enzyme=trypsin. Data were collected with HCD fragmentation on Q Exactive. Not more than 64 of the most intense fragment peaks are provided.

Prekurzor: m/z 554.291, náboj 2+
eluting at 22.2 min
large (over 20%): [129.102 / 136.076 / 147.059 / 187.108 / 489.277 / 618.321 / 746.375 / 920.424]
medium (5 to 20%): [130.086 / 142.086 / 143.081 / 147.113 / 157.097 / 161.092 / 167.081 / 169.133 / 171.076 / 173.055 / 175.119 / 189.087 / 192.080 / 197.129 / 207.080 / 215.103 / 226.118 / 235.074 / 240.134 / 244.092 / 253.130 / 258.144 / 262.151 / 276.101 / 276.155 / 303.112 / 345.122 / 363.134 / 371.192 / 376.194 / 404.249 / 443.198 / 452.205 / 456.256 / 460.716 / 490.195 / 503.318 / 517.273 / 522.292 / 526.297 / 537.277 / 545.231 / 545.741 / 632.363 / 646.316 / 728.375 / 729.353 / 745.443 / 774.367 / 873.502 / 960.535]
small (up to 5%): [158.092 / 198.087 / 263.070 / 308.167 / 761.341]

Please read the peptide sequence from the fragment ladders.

A precursor at m/z 554.291 with charge 2+ means a neutral mass of 1106.567 Da.

Series: y; read from: C-terminus; start: water plus a proton (19.018):
y1 147.113: +128.095 = K
y2 276.155: +129.042 = E
y3 404.249: +128.094 = K
y4 503.318: +99.069 = V
y5 632.363: +129.045 = E
y6 745.443: +113.080 = L/I
y7 873.502: +128.059 = Q
y8 960.535: +87.033 = S
From the end of the y ladder to the whole peptide (MH+): 147.04 = M(+15.99)

b series, read from the N-terminus, beginning at a proton (1.007):
b2 235.074: +234.067 = a gap consistent with M(+15.99) + S
b3 363.134: +128.060 = Q

Sequence matched: M(+15.99)SQLEVKEK (theoretical mass 1106.564 Da). The masses do not tell L from I, so that choice is not read from the ladders.

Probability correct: 99%
Ions assigned:
| m/z | ion |
|---|---|
| 129.10 | y1-H2O |
| 345.12 | b3-H2O |
| 363.13 | b3 |
| 745.44 | y6 |
| 171.08 | b2-CH4SO |
| 147.11 | y1 |
| 130.09 | y1-NH3 |
| 404.25 | y3 |
| 522.29 | precursor-CH4SO^2 |
| 503.32 | y4 |
| 632.36 | y5 |
| 258.14 | y2-H2O |
| 235.07 | b2 |
| 960.54 | y8 |
| 276.16 | y2 |
| 207.08 | a2 |
| 873.50 | y7 |
| 308.17 | y5-NH3^2 |